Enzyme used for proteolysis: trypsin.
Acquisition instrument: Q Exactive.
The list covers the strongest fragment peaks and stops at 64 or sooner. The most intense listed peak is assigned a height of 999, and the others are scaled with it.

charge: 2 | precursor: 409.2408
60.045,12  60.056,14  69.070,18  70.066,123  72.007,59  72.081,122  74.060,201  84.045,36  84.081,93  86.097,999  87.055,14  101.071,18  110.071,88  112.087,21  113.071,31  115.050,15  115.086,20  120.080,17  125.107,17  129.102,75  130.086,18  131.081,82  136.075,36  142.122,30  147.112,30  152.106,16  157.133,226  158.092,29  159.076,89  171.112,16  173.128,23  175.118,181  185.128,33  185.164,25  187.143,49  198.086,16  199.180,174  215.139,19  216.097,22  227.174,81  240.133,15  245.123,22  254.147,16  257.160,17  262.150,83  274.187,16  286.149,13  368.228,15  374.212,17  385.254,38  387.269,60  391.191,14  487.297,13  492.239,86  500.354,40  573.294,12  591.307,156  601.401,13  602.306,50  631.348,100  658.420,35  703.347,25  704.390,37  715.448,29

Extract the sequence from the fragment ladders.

Charge 2+ and m/z 409.2408 put the neutral mass of the precursor at 816.467 Da.

The y ions, taken from the C-terminus, build up from water plus a proton (19.018):
y1 175.118: +156.100 = R
y2 262.150: +87.032 = S
y3 391.191: +129.041 = E
y4 492.239: +101.048 = T
y5 591.307: +99.068 = V
y6 704.390: +113.083 = L/I
Gap from the last y ion to MH+: 113.08 = L/I

ILVTESR, calculated mass 816.471 Da, is the peptide that was matched. Caveat: nothing in these steps tells L from I.

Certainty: 0.99
What each peak is:
imm S	60.045
imm V	72.081
imm T	74.060
imm E-H2O	84.045
imm L/I	86.097
imm R-NH3	112.087
y1-NH3	158.092
y1	175.118
a2	199.180
b2	227.174
y2-NH3	245.123
y2	262.150
y3	391.191
y4	492.239
y5-H2O	573.294
y5	591.307
y6	704.390
Probably co-isolated: TGGTIIVR (2+, m/z 408.75): b2 159.076, b3 216.097, y2 274.187, y3 387.269, y4 500.354, y5 601.401, y6 658.420